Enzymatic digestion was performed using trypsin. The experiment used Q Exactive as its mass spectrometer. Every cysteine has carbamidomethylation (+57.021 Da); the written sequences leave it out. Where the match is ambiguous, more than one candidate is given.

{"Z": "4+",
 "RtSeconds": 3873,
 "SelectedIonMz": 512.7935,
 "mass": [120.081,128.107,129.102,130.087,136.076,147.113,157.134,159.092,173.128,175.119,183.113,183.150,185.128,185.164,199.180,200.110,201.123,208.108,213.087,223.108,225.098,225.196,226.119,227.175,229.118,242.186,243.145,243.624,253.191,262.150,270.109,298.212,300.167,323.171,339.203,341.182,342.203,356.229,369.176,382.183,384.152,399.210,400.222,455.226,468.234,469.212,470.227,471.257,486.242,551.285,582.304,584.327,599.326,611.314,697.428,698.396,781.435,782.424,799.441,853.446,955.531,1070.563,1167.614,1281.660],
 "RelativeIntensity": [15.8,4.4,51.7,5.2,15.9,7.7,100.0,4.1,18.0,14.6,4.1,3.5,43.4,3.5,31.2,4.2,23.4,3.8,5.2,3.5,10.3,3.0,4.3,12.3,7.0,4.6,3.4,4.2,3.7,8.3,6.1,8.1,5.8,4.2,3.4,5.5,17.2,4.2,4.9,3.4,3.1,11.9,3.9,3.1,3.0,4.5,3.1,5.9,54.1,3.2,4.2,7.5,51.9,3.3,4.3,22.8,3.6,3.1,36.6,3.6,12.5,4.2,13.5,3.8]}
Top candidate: AILLDIKNPDGVTVISHSR, 0.99
Modified residues: none
Chemical formula: C90H154N26O28
Theoretical neutral mass: 2047.1426 Da
Error: +1.1 ppm
Cleavages seen: 13 of 18
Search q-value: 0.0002
Assigned peaks:
175.119 → y1
262.150 → y2
399.210 → y3
200.110 → y3++
486.242 → y4
243.624 → y4++
599.326 → y5
300.167 → y5++
698.396 → y6
799.441 → y7
400.222 → y7++
955.531 → y9
1070.563 → y10
1167.614 → y11
1281.660 → y12
584.327 → y16+++
185.128 → b2
298.212 → b3
382.183 → y3-NH3
468.234 → y4-H2O
469.212 → y4-NH3
582.304 → y5-NH3
781.435 → y7-H2O
782.424 → y7-NH3
157.134 → a2
173.128 → int VT-CO
183.113 → int VT-H2O
199.180 → int IL-CO
201.123 → int VT
213.087 → int PD
225.098 → int SH
227.175 → int IL
229.118 → int LD
242.186 → int IK
243.145 → int KN
270.109 → int PDG
342.203 → int LLD
356.229 → int IKN
369.176 → int PDGV
384.152 → int NPDG
455.226 → int KNPD
470.227 → int PDGVT
471.257 → int DIKN